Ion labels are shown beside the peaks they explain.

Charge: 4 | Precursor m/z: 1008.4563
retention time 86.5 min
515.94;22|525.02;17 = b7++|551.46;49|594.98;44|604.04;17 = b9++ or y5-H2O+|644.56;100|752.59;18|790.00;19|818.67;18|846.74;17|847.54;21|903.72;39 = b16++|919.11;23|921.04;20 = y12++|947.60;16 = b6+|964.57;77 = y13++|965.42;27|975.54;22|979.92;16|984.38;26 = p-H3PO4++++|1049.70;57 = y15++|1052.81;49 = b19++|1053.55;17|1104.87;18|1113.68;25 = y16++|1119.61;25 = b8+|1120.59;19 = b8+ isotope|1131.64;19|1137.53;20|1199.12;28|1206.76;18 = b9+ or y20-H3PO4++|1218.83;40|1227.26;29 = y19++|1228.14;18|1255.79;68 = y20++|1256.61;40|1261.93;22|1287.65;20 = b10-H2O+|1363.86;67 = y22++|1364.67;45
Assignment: (+304.21)-LTVEEATASVSEGGGLQGISMK(+304.21)DS(+79.97)DEEDEEDD
Assignment confidence: tentative, 50%
Next best: (+304.21)-LTVEEATASVSEGGGLQGIS(+79.97)MK(+304.21)DSDEEDEEDD, doubtful, 25%; anything else, doubtful, 25%
Localization is not certain.
Precursor neutral mass: 4029.796 Da

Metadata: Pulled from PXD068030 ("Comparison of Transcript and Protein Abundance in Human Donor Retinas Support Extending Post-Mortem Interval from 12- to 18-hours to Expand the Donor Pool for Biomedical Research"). Origin (species): Homo sapiens. The sample: material: retina (macular punch inferior to fovea); mixed in multiplex: post-mortem interval 12 h and 18 h, 7 donors; fraction: high pH fraction 22% acetonitrile. Digestion was done with trypsin. Spectra from Orbitrap Eclipse, fragmentation method CID. MS2 resolution: low (0.5 m/z tolerance).